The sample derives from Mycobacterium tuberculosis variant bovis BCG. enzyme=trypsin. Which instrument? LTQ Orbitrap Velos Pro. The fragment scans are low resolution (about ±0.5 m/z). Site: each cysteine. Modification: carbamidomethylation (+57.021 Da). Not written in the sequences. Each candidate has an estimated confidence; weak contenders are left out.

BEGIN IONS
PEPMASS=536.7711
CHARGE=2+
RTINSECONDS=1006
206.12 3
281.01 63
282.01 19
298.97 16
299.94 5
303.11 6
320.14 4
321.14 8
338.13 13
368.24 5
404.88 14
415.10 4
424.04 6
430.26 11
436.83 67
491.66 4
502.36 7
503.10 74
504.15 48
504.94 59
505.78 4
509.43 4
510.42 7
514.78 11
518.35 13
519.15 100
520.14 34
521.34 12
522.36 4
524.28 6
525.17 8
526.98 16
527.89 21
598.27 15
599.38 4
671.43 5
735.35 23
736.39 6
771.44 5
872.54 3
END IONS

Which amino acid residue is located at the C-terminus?
Arginine, R.

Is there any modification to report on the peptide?
Yes, the peptide has oxidation on M7.

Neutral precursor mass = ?
Mass (neutral) 1071.528 Da, computed as (m/z − 1.00728) × 2.

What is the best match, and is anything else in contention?
TVHHYLM(+15.99)R
Confidence in the match: 95%

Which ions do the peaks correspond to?
320.14  b3-H2O
321.14  b3-NH3
338.13  b3
368.24  y5^2
436.83  y6^2
527.89  parent-H2O^2
598.27  y4
599.38  y4 M+1
735.35  y5
736.39  y5 M+1
872.54  y6

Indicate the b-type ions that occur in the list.
b3.

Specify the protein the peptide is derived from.
Putative mutator protein MutT4 (mutT4, P9WIX7), residues 150 to 157.

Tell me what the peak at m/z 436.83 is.
At m/z 436.83 the ion is y6^2, which denotes the last 6 residues (HHYLMR), charge 2+.

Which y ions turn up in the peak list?
y4, y5 and y6.